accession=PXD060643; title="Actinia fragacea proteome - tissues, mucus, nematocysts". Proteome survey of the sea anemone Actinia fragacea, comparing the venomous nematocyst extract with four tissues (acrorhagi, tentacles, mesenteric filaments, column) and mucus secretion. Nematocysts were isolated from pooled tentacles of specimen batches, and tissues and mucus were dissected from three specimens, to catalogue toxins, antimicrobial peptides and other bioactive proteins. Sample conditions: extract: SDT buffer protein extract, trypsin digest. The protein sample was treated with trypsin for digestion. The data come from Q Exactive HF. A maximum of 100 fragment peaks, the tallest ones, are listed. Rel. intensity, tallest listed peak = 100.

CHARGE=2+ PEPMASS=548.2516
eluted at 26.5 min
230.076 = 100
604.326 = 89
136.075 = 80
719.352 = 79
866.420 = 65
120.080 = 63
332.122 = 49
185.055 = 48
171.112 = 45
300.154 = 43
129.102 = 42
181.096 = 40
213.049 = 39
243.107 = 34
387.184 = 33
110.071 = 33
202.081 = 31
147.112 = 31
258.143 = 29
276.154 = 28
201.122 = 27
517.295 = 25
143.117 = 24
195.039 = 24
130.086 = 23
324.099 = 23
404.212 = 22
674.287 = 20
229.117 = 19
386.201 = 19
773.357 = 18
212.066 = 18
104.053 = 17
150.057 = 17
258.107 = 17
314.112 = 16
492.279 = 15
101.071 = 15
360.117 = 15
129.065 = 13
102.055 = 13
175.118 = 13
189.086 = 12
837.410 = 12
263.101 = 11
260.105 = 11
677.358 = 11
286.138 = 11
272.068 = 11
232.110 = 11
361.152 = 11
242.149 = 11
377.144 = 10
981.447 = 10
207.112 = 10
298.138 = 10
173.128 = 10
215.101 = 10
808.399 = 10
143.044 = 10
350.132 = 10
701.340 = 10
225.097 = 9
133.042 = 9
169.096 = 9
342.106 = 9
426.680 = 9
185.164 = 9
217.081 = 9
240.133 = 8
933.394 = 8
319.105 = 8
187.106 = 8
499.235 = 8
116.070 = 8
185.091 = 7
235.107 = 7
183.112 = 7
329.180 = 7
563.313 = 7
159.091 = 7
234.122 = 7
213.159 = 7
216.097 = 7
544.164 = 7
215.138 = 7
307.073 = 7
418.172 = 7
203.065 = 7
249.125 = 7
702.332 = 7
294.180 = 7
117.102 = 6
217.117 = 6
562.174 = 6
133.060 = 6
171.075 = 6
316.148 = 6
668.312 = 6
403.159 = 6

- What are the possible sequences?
  DNFDSLQEK (confidence 99%)

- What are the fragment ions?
  101.07,imm(Q)
102.06,imm(E)
120.08,imm(F)
129.10,y1-H2O
130.09,y1-NH3
147.11,y1
173.13,SL-CO internal
183.11,SL-H2O internal
185.06,DS-H2O internal
201.12,SL internal
202.08,a2
203.07,DS internal
212.07,b2-H2O
213.05,b2-NH3
230.08,b2
235.11,FD-CO internal
242.15,LQ internal
258.11,QE internal
258.14,y2-H2O
263.10,FD internal
276.15,y2
298.14,DSL-H2O internal
316.15,DSL internal
329.18,SLQ internal
332.12,FDS-H2O internal
350.13,FDS internal
360.12,b3-NH3
377.14,b3
386.20,y3-H2O
387.18,y3-NH3
404.21,y3
517.30,y4
562.17,b5-NH3
604.33,y5
701.34,y6-H2O
702.33,y6-NH3
719.35,y6
866.42,y7

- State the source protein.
  Golgi apparatus protein 1-like isoform X1 (LOC116292546, A0A6P8HIS0, Actinia tenebrosa), residues 824 to 832.